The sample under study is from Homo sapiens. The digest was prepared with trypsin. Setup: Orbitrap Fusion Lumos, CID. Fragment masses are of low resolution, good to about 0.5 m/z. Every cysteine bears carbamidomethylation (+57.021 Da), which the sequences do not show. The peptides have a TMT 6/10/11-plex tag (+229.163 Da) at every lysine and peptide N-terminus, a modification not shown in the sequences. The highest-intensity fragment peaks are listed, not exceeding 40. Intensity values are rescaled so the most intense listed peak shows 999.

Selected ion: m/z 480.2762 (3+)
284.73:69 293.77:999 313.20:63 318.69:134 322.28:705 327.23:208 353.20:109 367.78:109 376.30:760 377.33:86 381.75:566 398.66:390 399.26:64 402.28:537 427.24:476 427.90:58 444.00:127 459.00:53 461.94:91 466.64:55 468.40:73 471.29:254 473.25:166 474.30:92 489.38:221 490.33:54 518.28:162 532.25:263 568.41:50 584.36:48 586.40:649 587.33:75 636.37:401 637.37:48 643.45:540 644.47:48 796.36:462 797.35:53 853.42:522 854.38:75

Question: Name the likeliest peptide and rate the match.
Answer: SGVYCGPLK (confidence 99%)

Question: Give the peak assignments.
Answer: {"y3^2": 293.77, "b4^2": 318.69, "y4^2": 322.28, "y1": 376.30, "y1 iso1": 377.33, "b5^2": 398.66, "y5^2": 402.28, "b6^2": 427.24, "y2-18": 471.29, "b3": 473.25, "y2": 489.38, "y2 iso1": 490.33, "b8^2": 532.25, "y3-18": 568.41, "y3": 586.40, "y3 iso1": 587.33, "b4": 636.37, "b4 iso1": 637.37, "y4": 643.45, "y4 iso1": 644.47, "b5": 796.36, "b5 iso1": 797.35, "b6": 853.42, "b6 iso1": 854.38}

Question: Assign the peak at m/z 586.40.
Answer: The signal at m/z 586.40 is annotated y3: the last 3 residues (PLK), charge 1+.

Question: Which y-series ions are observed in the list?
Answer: y1, y2, y3, y4 and y5.

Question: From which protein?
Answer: ATP-dependent RNA helicase SUPV3L1, mitochondrial (SUPV3L1, Q8IYB8), residues 226 to 234.

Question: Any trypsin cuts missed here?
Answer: No missed sites.